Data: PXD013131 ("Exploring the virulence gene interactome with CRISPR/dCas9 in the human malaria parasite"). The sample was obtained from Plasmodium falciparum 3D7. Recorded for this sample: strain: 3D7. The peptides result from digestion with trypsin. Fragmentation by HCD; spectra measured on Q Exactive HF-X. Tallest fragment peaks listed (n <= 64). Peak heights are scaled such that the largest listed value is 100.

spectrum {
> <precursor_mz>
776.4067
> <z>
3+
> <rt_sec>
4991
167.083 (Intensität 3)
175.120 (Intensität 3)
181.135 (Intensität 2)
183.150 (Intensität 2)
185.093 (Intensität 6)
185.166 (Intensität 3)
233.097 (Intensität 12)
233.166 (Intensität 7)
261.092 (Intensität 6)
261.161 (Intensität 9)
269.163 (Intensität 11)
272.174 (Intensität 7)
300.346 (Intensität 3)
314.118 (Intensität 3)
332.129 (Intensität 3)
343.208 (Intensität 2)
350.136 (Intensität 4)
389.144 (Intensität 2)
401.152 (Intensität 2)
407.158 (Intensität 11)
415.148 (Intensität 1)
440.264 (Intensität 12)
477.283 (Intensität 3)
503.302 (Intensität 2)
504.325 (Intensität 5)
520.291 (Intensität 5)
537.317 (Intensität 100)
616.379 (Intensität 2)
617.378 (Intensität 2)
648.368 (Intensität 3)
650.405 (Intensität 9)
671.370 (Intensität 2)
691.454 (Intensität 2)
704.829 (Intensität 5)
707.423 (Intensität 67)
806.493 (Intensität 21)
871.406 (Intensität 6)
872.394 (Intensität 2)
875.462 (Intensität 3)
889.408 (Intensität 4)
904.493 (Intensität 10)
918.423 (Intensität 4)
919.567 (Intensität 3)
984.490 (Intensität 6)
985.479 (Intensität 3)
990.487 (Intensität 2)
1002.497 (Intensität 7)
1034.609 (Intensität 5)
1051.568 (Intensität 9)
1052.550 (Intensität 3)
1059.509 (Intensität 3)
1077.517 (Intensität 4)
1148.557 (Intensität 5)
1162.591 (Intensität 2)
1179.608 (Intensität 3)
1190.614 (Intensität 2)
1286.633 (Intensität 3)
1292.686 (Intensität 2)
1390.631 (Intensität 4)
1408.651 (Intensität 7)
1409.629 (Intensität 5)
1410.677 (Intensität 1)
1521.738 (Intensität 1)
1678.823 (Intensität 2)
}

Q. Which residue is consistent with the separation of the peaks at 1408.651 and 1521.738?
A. Between the peaks lies a gap of 113.087, matching leucine or isoleucine (L/I), for which the residue mass is 113.084.

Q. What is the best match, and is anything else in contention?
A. EMASDNKLLGSFDLVGIPPAPR [almost certain]

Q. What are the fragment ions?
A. 175.120 -> y1; 272.174 -> y2; 343.208 -> y3; 440.264 -> y4; 537.317 -> y5; 269.163 -> y5²⁺; 650.405 -> y6; 707.423 -> y7; 806.493 -> y8; 1034.609 -> y10; 261.092 -> b2; 332.129 -> b3; 889.408 -> b8; 1002.497 -> b9; 1408.651 -> b13; 704.829 -> b13²⁺; 1521.738 -> b14; 520.291 -> y5-NH3; 314.118 -> b3-H2O; 401.152 -> b4-H2O; 871.406 -> b8-H2O; 872.394 -> b8-NH3; 984.490 -> b9-H2O; 985.479 -> b9-NH3; 1390.631 -> b13-H2O; 233.097 -> a2; 350.136 -> int SFD; 407.158 -> int GSFD

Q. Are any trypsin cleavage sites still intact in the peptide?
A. The chain stayed uncut after K7, which makes 1.

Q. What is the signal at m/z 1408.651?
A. The peak at m/z 1408.651 is b13: the first 13 residues (EMASDNKLLGSFD), charge 1+.

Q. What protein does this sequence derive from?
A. Heat shock protein 70 (PF3D7_1134000, Q8II24), residues 480 to 501.